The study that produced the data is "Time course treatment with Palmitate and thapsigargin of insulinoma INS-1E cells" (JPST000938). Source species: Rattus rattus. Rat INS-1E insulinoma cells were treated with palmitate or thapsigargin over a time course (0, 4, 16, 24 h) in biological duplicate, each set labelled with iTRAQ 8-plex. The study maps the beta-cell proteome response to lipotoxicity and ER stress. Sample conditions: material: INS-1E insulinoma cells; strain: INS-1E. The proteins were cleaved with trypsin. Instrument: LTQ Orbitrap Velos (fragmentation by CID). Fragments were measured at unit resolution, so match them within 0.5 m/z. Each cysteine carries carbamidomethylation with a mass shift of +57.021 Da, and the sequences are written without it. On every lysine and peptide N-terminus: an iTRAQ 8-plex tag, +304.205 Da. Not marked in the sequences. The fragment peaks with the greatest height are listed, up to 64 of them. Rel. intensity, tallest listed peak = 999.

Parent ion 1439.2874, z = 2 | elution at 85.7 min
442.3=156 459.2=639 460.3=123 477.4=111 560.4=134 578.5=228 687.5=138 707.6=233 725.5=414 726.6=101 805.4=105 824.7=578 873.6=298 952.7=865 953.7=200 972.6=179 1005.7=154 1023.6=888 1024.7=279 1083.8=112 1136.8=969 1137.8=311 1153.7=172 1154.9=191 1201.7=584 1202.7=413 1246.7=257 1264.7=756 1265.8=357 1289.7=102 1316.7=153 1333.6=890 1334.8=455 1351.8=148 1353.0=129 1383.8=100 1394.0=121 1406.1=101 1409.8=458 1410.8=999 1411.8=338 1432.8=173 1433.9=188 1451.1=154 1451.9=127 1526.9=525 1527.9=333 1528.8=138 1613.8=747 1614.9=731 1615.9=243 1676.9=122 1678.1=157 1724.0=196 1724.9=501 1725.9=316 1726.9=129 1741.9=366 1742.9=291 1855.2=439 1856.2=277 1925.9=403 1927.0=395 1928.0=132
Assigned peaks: b8 1136.8, b7 1023.6, b6 952.7, b9 1264.7, y15 1613.8, y15 13C 1614.9, y4 459.2, y11 1201.7, b5 824.7, y14 1526.9, y17 1855.2, b4 725.5, y11 13C 1202.7, y18 1925.9, y18 13C 1927.0, y16 1741.9, b9 13C 1265.8, y14 13C 1527.9, b8 13C 1137.8, y8 873.6, y16 13C 1742.9, b7 13C 1024.7, y17 13C 1856.2, b9-H2O 1246.7, b4-H2O 707.6, b3 578.5, b6 13C 953.7, y16-H2O 1724.0, b11-NH3 1433.9, y9 972.6, b11-H2O 1432.8, b13 13C 1678.1, y4-NH3 442.3, b7-H2O 1005.7, b11 1451.1, b10 1351.8, y6 687.5, b3-H2O 560.4, b10 13C 1353.0, y4 13C 460.3, b13 1676.9, b2 477.4, b4 13C 726.6
Proposed sequence: TATFVQALQSVPETQVSVLDNGLR
Confidence: 99%
Molecular formula: C119[13C]7H209N34[15N]O41 | Error: +1.8 ppm | Matched intensity: 72% | Backbone bonds with an ion: 15 of 23 | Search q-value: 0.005 | From protein: Cytochrome b-c1 complex subunit 1, mitochondrial (Uqcrc1, Q68FY0) | Peptide ends: one end was not made by the enzyme | Order not fixed by the main ion series: T1-A2, P12-E13, T14-Q15, S17-V18, L19-D20, N21-R24